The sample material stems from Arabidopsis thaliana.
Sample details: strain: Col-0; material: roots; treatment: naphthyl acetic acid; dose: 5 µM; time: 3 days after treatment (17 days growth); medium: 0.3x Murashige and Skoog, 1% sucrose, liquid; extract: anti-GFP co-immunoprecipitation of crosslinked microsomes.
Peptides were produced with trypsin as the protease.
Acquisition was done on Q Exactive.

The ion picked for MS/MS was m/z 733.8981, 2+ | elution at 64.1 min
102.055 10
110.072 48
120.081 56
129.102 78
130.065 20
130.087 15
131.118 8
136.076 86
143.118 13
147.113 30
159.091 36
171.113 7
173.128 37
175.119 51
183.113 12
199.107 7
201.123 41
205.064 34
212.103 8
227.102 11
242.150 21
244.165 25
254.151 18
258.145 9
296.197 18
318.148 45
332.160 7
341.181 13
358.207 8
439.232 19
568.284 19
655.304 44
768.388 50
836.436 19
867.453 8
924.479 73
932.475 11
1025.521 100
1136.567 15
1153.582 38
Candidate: LSIQTGVLSEYTR
Posterior probability: 0.99
Could also be: none in contention
Formula: C64H107N17O22; Calculated mass: 1465.7777 Da; Intensity explained: 56%; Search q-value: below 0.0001; Order taken from the database: L1-S2, S9-E10, Y11-T12
Fragment assignments:
102.055 10 E immonium
110.072 48 ?
120.081 56 ?
129.102 78 ?
130.065 20 ?
130.087 15 ?
131.118 8 ?
136.076 86 Y immonium
143.118 13 ?
147.113 30 ?
159.091 36 ?
171.113 7 ?
173.128 37 a2
175.119 51 y1
183.113 12 b2-H2O
199.107 7 ?
201.123 41 b2
205.064 34 ?
212.103 8 ?
227.102 11 ?
242.150 21 int(IQ)
244.165 25 ?
254.151 18 ?
258.145 9 int(TGV)
296.197 18 b3-H2O
318.148 45 ?
332.160 7 ?
341.181 13 ?
358.207 8 ?
439.232 19 y3
568.284 19 y10-H2O++
655.304 44 y5
768.388 50 y6
836.436 19 ?
867.453 8 y7
924.479 73 y8
932.475 11 ?
1025.521 100 y9
1136.567 15 y10-NH3
1153.582 38 y10